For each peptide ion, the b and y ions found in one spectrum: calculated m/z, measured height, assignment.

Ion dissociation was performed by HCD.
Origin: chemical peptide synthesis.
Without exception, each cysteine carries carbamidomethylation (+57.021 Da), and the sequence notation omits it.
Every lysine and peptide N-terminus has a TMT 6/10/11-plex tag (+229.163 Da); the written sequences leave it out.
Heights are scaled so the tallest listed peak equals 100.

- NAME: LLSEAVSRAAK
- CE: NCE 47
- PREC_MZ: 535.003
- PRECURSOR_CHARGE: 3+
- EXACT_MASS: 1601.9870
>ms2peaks
337.729 [4] [y4++]
343.254 [66] [b1]
376.276 [50] [y1]
430.779 [4] [y6++]
447.313 [46] [y2]
456.338 [39] [b2]
466.298 [22] [y7++]
518.350 [63] [y3]
543.370 [37] [b3]
574.335 [15] [y9++]
614.367 [3] [b10++]
630.877 [13] [y10++]
672.413 [100] [b4]
743.450 [64] [b5]
842.518 [13] [b6]
929.551 [5] [b7]
931.589 [6] [y7]
1147.663 [6] [y9]
1260.747 [4] [y10]
END

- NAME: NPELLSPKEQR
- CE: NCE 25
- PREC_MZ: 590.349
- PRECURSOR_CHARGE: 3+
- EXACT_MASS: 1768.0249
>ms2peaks
175.119 [11] [y1]
303.178 [67] [y2]
344.213 [33] [b1]
570.308 [33] [b3]
600.369 [33] [y8++]
683.393 [22] [b4]
713.417 [56] [y10++]
733.935 [100] [b9++]
797.964 [22] [b10++]
END

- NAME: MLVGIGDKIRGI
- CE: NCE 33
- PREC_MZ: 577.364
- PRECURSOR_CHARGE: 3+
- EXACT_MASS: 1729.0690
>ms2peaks
132.102 [2] [y1]
189.123 [5] [y2]
345.224 [3] [y3]
361.211 [15] [b1]
408.287 [100] [y5++]
458.309 [2] [y4]
465.800 [5] [y6++]
474.295 [16] [b2]
494.311 [5] [y7++]
550.853 [4] [y8++]
573.363 [12] [b3]
579.364 [14] [y9++]
628.898 [19] [y10++]
630.385 [26] [b4]
636.891 [26] [b8++]
685.440 [24] [y11++]
693.433 [13] [b9++]
743.469 [6] [b5]
800.490 [3] [b6]
915.517 [23] [b7]
987.615 [2] [y7]
END

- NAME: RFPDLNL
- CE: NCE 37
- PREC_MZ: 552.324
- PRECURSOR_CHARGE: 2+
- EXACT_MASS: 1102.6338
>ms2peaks
132.102 [3] [y1]
246.145 [5] [y2]
373.213 [100] [b4++]
386.271 [5] [b1]
429.755 [4] [b5++]
486.777 [22] [b6++]
533.340 [2] [b2]
571.309 [2] [y5]
630.393 [2] [b3]
745.419 [19] [b4]
858.503 [6] [b5]
972.546 [4] [b6]
END

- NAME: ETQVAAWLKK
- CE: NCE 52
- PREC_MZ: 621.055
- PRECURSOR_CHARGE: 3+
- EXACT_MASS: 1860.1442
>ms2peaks
359.213 [82] [b1]
367.270 [2] [y2++]
376.276 [58] [y1]
460.260 [50] [b2]
587.889 [2] [y6++]
588.319 [100] [b3]
687.387 [49] [b4]
733.534 [9] [y2]
758.425 [40] [b5]
829.462 [22] [b6]
846.618 [6] [y3]
1015.541 [3] [b7]
1032.697 [2] [y4]
END

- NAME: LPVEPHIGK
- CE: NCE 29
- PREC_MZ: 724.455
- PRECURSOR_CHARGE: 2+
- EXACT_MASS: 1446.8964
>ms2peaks
343.254 [80] [b1]
376.276 [9] [y1]
390.750 [3] [y5++]
433.297 [24] [y2]
539.375 [4] [b3]
546.381 [8] [y3]
553.332 [59] [y8++]
668.418 [45] [b4]
683.440 [3] [y4]
780.493 [60] [y5]
902.530 [8] [b6]
909.536 [3] [y6]
1015.614 [7] [b7]
1072.635 [2] [b8]
1105.657 [100] [y8]
END

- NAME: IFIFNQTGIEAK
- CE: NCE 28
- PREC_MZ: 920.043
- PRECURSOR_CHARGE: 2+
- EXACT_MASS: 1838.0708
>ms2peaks
343.254 [100] [b1]
376.276 [45] [y1]
447.313 [63] [y2]
490.323 [70] [b2]
576.355 [39] [y3]
603.407 [82] [b3]
689.440 [9] [y4]
746.461 [39] [y5]
748.919 [4] [y11++]
750.475 [36] [b4]
847.509 [46] [y6]
864.518 [22] [b5]
975.567 [20] [y7]
992.577 [25] [b6]
1089.610 [31] [y8]
1093.624 [15] [b7]
1150.646 [10] [b8]
1236.679 [49] [y9]
1263.730 [13] [b9]
1349.763 [19] [y10]
1392.772 [17] [b10]
1463.810 [7] [b11]
1496.831 [29] [y11]
END

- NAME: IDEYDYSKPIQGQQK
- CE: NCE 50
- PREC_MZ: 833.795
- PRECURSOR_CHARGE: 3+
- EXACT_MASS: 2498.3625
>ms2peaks
343.254 [31] [b1]
376.276 [31] [y1]
458.281 [100] [b2]
504.334 [15] [y2]
587.324 [38] [b3]
632.393 [4] [y3]
689.414 [12] [y4]
750.387 [11] [b4]
817.473 [4] [y5]
865.414 [59] [b5]
1027.610 [3] [y7]
1028.477 [6] [b6]
1115.509 [3] [b7]
END

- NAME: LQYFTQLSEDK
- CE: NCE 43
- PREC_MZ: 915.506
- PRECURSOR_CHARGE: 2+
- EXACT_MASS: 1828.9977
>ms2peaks
343.254 [100] [b1]
376.276 [94] [y1]
471.313 [100] [b2]
491.303 [19] [y2]
620.345 [8] [y3]
634.376 [35] [b3]
707.377 [17] [y4]
781.445 [19] [b4]
820.461 [9] [y5]
882.492 [10] [b5]
948.520 [3] [y6]
1010.551 [9] [b6]
1049.568 [4] [y7]
1123.635 [3] [b7]
1196.636 [2] [y8]
END

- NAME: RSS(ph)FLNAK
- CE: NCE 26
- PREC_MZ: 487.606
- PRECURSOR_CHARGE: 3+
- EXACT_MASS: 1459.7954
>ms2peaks
193.639 [4] [b1++]
237.155 [5] [b2++]
281.182 [4] [y3++]
320.654 [39] [b3++]
376.276 [38] [y1]
394.189 [6] [b4++]
447.313 [58] [y2]
450.731 [89] [b5++]
507.752 [73] [b6++]
543.271 [17] [b7++]
561.356 [100] [y3]
674.440 [19] [y4]
821.508 [14] [y5]
END

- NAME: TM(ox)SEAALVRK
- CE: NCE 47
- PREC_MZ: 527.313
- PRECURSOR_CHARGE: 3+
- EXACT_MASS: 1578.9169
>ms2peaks
266.692 [4] [y2++]
316.226 [4] [y3++]
331.218 [33] [b1]
372.768 [6] [y4++]
376.276 [100] [y1]
408.287 [4] [y5++]
443.805 [50] [y6++]
478.253 [7] [b2]
508.327 [33] [y7++]
532.377 [6] [y2]
551.843 [20] [y8++]
631.445 [4] [y3]
694.328 [11] [b4]
744.529 [6] [y4]
765.365 [11] [b5]
815.566 [6] [y5]
836.402 [9] [b6]
886.604 [6] [y6]
1015.646 [4] [y7]
1102.678 [6] [y8]
END